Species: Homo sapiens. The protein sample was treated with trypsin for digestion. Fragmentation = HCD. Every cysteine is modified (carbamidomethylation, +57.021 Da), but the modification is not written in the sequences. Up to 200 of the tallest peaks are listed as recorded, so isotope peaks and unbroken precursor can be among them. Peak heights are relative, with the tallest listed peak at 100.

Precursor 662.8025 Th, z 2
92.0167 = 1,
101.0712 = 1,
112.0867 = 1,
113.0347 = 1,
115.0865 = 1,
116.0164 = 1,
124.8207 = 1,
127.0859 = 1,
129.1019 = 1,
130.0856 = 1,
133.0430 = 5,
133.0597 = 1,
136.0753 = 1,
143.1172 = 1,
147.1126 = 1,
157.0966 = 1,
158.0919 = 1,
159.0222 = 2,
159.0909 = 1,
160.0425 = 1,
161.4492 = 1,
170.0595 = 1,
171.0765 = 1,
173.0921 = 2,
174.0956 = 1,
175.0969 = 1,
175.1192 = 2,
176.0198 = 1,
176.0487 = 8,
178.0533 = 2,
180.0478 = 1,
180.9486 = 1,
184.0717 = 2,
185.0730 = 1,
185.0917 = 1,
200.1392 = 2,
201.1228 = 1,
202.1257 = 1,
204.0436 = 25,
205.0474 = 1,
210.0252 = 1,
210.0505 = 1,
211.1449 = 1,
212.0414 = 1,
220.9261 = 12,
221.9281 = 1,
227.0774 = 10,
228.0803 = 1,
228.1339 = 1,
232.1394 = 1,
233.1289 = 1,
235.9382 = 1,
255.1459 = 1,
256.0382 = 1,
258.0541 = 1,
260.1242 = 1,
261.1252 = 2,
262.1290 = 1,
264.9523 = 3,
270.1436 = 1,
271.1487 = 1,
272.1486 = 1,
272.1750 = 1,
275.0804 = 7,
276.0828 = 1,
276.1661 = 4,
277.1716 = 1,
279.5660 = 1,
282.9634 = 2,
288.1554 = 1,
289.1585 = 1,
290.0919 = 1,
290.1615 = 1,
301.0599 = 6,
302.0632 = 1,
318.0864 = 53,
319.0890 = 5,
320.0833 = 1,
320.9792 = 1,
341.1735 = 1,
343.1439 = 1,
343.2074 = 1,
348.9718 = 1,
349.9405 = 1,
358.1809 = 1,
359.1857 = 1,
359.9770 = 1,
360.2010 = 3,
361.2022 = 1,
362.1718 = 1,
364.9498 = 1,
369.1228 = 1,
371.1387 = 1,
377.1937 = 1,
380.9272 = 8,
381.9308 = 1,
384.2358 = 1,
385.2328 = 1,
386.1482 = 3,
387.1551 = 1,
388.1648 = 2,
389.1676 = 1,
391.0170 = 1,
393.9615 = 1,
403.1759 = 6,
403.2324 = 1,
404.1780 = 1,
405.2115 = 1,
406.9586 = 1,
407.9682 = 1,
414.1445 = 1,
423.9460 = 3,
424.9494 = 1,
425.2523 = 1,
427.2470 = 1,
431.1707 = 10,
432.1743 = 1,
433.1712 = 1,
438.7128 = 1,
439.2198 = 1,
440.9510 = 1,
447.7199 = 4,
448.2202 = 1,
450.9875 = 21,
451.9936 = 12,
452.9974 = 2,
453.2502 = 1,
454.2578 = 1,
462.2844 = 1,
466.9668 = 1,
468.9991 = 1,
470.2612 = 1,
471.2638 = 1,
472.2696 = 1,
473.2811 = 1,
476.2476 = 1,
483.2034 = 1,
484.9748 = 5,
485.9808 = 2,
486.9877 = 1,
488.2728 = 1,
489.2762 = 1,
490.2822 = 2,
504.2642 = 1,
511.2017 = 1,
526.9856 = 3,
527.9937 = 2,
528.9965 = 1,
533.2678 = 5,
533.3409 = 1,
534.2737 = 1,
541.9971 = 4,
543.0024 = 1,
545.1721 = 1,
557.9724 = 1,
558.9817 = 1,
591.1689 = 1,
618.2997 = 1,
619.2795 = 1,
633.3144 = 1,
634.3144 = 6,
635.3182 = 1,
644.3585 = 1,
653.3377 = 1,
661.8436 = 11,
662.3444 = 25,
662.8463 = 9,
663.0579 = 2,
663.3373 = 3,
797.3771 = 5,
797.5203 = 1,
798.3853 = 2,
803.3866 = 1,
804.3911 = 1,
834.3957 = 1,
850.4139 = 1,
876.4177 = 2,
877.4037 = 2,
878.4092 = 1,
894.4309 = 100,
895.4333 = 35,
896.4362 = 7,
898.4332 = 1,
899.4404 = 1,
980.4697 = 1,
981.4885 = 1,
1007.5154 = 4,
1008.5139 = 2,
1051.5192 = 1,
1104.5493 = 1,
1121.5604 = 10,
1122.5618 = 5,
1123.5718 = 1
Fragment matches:
y8	894.43
b2	318.09
y8 iso1	895.43
b1	204.04
y10	1121.56
b3	431.17
a1	176.05
y8 iso2	896.44
b2-NH3	301.06
a3	403.18
y6	634.31
y7	797.38
y5	533.27
b2 iso1	319.09
y10 iso1	1122.56
imm(C(cam))	133.04
y2	276.17
y8^2	447.72
y9	1007.52
y1	175.12
internal NL-CO	200.14
y8-H2O	876.42
y8-NH3	877.40
y9 iso1	1008.51
internal PY	261.13
y7 iso1	798.39
b3 iso1	432.17
y8^2 iso1	448.22
y6 iso1	635.32
y8-H2O^2	438.71
y9^2	504.26
y5 iso1	534.27
y10 iso2	1123.57
b3-NH3	414.14
internal PY-CO	233.13
b1 iso1	205.05
y4	476.25
a2	290.09
y3	405.21
imm(Y)	136.08
internal NL	228.13
internal PYT	362.17
a3 iso1	404.18
b2-NH3 iso1	302.06
y8-NH3 iso1	878.41
internal PY iso1	262.13
imm(R-NH3)	112.09
y1-NH3	158.09
b4-NH3	511.20
internal LP	211.14
y2 iso1	277.17
Top hit: [Carbamyl]-CNLPYTGAETR
Reliability: probable, 90%
Molecular formula: C54H85N17O20S
Precursor error: +2.0 ppm
Bond coverage: 10 of 10
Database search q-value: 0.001
From protein: Lysyl oxidase homolog 3 (LOXL3, P58215)
Position in protein: 406-416
Organism: Homo sapiens
Order not shown by the fragments: none